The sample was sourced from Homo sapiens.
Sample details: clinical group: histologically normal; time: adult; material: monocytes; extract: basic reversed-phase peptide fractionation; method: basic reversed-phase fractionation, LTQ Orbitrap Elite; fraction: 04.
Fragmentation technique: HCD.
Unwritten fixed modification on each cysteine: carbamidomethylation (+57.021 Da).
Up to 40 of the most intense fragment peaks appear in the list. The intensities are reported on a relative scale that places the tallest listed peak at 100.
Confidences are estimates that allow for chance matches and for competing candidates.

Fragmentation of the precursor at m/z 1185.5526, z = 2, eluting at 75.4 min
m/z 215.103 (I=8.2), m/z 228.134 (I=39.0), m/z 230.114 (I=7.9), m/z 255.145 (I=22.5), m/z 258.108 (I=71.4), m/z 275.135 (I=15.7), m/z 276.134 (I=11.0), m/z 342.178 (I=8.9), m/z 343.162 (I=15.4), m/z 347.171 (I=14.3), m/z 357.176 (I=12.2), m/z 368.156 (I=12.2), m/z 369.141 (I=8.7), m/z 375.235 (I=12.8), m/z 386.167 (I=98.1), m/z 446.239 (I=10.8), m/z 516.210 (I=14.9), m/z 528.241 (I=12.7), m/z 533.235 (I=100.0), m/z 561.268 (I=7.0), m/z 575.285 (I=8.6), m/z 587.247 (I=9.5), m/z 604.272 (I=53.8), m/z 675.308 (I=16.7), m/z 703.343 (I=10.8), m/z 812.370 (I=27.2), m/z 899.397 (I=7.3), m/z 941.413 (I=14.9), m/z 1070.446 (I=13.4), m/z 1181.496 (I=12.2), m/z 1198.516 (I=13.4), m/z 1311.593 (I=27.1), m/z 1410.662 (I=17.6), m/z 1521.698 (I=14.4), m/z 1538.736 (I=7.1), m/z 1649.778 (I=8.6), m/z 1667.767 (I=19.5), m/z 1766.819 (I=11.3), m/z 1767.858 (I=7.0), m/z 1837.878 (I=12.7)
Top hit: [Carbamyl]-DVQFAVEQVLQEEHFDASHV - firm, 99%
Mods: carbamylation on the N-terminus; Calculated monoisotopic mass: 2369.0924 Da; Mass error: -0.7 ppm; Bond coverage: 16 of 19; Protein: Acylamino-acid-releasing enzyme (APEH, P13798); Organism: Homo sapiens; Stretches of unproven order: D1-V2, D16-A17, H19-V20
Assignments: 533.235 b4, 386.167 b3, 258.108 b2, 604.272 b5, 228.134 internal-VQ, 812.370 y7, 1311.593 y11, 255.145 y2, 1667.767 y14, 1410.662 y12, 675.308 y6, 516.210 b4-NH3, 941.413 y8, 1521.698 y13-NH3, 347.171 internal-QFA, 1198.516 y10, 1070.446 y9, 1837.878 y16, 528.241 y5, 368.156 b3-H2O, 1181.496 y10-NH3, 357.176 internal-VEQ, 1766.819 y15, 276.134 internal-QF, 446.239 internal-VQFA, 703.343 b6, 587.247 b5-NH3, 342.178 y3, 369.141 b3-NH3, 230.114 a2, 1538.736 y13